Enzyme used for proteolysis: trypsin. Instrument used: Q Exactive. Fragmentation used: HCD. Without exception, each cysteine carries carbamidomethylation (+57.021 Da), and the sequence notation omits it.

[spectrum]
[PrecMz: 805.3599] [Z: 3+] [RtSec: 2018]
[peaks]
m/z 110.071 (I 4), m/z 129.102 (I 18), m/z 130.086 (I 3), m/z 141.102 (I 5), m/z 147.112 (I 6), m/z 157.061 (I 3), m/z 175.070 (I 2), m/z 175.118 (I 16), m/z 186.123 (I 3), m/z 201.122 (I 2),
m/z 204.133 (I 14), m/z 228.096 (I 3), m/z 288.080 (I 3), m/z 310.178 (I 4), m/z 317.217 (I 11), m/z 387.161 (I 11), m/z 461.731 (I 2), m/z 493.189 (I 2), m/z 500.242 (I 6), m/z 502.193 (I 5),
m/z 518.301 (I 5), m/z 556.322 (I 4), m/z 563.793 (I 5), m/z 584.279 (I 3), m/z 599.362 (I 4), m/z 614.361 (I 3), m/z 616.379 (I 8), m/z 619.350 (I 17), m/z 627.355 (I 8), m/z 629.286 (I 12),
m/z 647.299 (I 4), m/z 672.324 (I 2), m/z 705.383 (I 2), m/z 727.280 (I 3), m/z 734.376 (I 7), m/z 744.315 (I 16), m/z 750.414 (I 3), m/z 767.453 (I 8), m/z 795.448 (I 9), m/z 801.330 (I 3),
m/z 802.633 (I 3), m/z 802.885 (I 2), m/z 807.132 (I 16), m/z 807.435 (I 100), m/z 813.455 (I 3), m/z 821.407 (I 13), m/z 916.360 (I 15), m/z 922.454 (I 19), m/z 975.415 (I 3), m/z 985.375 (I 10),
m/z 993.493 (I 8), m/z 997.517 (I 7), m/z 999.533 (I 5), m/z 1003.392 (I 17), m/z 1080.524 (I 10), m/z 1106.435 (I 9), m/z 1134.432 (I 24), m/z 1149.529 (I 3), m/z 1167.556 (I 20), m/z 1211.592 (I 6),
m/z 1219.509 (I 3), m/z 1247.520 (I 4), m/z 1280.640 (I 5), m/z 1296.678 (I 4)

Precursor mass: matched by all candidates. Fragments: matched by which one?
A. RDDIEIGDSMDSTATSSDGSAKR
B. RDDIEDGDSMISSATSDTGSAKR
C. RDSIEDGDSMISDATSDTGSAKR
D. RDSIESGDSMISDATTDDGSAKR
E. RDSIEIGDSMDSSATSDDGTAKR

Choose B, RDDIEDGDSMISSATSDTGSAKR.

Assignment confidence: very high
Peak assignments: 175.118 = y1, 518.301 = y5, 619.350 = y6, 310.178 = y6^2+, 734.376 = y7, 821.407 = y8, 922.454 = y9, 461.731 = y9^2+, 993.493 = y10, 1080.524 = y11, 1167.556 = y12, 584.279 = y12^2+, 1280.640 = y13, 387.161 = b3, 500.242 = b4, 629.286 = b5, 744.315 = b6, 801.330 = b7, 916.360 = b8, 1003.392 = b9, 1134.432 = b10, 1247.520 = b11, 727.280 = b6-NH3, 985.375 = b9-H2O, 1106.435 = a10, 157.061 = internal SS-H2O, 175.070 = internal SS, 201.122 = internal IS, 288.080 = internal DGD